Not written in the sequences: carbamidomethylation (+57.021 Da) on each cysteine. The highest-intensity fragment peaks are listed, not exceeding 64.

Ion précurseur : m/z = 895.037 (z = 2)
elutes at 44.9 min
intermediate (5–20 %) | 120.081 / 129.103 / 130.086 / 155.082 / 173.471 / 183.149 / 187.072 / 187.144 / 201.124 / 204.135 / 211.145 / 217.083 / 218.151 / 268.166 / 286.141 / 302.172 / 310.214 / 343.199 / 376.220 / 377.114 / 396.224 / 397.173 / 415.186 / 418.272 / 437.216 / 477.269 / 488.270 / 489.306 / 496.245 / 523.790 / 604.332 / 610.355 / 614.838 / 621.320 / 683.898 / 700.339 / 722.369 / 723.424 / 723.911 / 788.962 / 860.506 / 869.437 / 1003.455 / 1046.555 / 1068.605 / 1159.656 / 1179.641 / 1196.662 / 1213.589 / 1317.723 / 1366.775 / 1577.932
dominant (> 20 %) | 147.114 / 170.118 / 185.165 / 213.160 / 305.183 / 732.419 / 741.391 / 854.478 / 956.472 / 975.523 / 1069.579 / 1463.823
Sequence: VLLPGLQK(hib)LHDALSAK (prob. 90%)
Intensity explained: 63%
Order not fixed by the main ion series: V1-L2, G5-L6
Explained peaks: y1-H2O = 129.10 | y1-NH3 = 130.09 | y1 = 147.11 | int PG = 155.08 | int LP-CO = 183.15 | a2 = 185.17 | int DA = 187.07 | y2-NH3 = 201.12 | int LP = 211.15 | b2 = 213.16 | y2 = 218.15 | int LPG = 268.17 | y3 = 305.18 | int QK(hib) = 343.20 | int PGLQ = 396.22 | y4 = 418.27 | int LHDA = 437.22 | y5 = 489.31 | y6 = 604.33 | int PGLQK(hib) = 610.36 | y12²⁺ = 683.90 | y13-NH3²⁺ = 723.91 | y13²⁺ = 732.42 | y7 = 741.39 | y14²⁺ = 788.96 | y8 = 854.48 | y9 = 1068.61 | y10-NH3 = 1179.64 | y10 = 1196.66 | y12 = 1366.78 | y13 = 1463.82

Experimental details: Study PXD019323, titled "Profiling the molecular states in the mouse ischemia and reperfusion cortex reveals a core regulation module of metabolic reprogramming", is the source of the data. The analysed material came from Mus musculus. Digested with trypsin. For these measurements the instrument was Q Exactive Plus and fragmentation was done by HCD.